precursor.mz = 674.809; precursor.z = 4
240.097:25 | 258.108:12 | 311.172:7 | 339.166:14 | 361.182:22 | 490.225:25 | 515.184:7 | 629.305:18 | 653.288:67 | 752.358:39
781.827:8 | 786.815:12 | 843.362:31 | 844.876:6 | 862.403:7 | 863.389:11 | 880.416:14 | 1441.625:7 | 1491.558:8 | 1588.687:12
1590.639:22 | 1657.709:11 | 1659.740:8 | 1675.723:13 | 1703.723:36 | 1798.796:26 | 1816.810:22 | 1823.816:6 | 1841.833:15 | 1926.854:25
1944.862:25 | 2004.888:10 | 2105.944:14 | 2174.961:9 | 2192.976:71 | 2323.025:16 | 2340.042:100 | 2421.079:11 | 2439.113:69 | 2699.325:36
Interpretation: EQVFSTYSDNQPGVLIQVYEGER with a calcium ion in place of two protons (+37.947 Da) (unlocalised) [good, 90%]
Precursor neutral mass: 2695.207 Da
Matched peaks: 240.097 b2-H2O; 258.108 b2; 339.166 b3-H2O; 361.182 y3; 490.225 y4; 653.288 y5; 752.358 y6; 862.403 y7-H2O; 863.389 y7-NH3; 880.416 y7; 1491.558 b13; 1590.639 b14; 1675.723 a15; 1703.723 b15; 1798.796 b16-H2O; 1816.810 b16; 1823.816 y16-H2O; 1841.833 y16; 1926.854 b17-H2O; 1944.862 b17; 2004.888 y17; 2105.944 y18; 2174.961 y19-H2O; 2192.976 y19; 2323.025 y20-NH3; 2340.042 y20; 2439.113 y21

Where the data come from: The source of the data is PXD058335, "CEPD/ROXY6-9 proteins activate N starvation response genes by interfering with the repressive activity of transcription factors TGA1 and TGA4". The analysed material came from Arabidopsis thaliana. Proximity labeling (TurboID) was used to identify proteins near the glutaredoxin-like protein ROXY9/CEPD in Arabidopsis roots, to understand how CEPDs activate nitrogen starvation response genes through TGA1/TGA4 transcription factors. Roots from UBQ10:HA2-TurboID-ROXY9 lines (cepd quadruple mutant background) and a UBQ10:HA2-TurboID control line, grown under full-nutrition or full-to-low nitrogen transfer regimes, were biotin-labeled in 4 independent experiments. Sample conditions: strain: Col-0; material: root; treatment: biotin 150 µM, 1 h; extract: streptavidin pull-down of biotinylated proteins. Digestion enzyme: trypsin. The mass spectrometer was Q Exactive HF. Peaks come from MaxQuant's processed lists, in which most multiply charged fragments are given as 1+.